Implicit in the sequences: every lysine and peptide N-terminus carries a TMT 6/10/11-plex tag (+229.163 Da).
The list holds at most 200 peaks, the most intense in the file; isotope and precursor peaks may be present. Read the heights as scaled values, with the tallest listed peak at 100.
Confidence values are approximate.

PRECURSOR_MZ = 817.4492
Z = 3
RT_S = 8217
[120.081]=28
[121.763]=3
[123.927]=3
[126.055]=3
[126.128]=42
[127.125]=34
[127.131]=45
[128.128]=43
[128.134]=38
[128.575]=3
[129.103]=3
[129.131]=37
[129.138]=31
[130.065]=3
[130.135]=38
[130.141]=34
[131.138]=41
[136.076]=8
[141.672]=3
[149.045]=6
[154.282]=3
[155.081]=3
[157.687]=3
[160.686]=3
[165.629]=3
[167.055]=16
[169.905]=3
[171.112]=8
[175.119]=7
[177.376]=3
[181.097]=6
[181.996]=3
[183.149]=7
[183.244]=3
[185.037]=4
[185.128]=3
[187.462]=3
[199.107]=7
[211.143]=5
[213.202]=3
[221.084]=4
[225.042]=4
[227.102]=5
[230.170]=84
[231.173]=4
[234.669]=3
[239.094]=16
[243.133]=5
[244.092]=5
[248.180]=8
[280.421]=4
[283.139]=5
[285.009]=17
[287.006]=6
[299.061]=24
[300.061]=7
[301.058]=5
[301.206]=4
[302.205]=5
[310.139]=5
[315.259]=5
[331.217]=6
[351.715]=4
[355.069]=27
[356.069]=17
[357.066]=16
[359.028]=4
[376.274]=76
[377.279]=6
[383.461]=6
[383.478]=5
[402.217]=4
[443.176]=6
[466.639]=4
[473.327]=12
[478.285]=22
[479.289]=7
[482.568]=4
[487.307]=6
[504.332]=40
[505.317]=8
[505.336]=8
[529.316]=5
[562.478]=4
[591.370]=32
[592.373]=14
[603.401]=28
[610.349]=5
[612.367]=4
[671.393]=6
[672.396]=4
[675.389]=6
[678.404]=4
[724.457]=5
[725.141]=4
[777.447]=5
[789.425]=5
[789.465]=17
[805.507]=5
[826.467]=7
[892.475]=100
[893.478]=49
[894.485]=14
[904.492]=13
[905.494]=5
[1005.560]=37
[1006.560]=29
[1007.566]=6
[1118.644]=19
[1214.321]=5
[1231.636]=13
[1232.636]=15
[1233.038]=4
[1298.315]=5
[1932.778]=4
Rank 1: TFIWDLITPTEDGEVQK (confidence 99%)
Calculated monoisotopic mass: 2449.3146 Da | Cleavages seen: 13 of 16 | Protein match: Kismet, isoform C (kis, B7Z002) | Residues: 2755-2771 | Residues whose order the peaks leave open: P9-E11, G13-E14
Fragment matches: imm F 120.081, tag reporter 126.128, tag reporter 127.125, tag reporter 127.131, tag reporter 128.128, tag reporter 128.134, tag reporter 129.131, tag reporter 129.138, tag reporter 130.135, tag reporter 130.141, tag reporter 131.138, int TP-CO 171.112, int TP-H2O 181.097, int TP 199.107, tag ion 230.170, tag ion iso1 231.173, y3++ 302.205, b1 331.217, y1 376.274, y1 iso1 377.279, int PTED 443.176, b2 478.285, b2 iso1 479.289, y2-NH3 487.307, y2 504.332, y2 iso1 505.336, b3 591.370, b3 iso1 592.373, y3 603.401, b4 777.447, y5 789.465, b5 892.475, b5 iso1 893.478, b5 iso2 894.485, y6 904.492, y6 iso1 905.494, b6 1005.560, b6 iso1 1006.560, b6 iso2 1007.566, b7 1118.644, y9 1231.636, y9 iso1 1232.636

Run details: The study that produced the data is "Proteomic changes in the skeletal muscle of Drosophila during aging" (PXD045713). The analysed material came from Drosophila melanogaster. The study asks how the skeletal muscle proteome of Drosophila changes with age, as part of work on the ubiquitin-conjugating enzyme UBE2D/eff in proteostasis. Thoraces from young (1-week) and old (8-week) male w1118 flies (5 biological replicates each) were TMT-labelled, pooled and fractionated, so every run holds all samples. The sample: run type: fraction series; strain: w1118; material: thorax (skeletal muscle), male; mixed conditions: age 1 week and 8 weeks; fraction: 8. Proteins were subjected to digestion with trypsin. For these measurements the instrument was Orbitrap Fusion and fragmentation was done by HCD.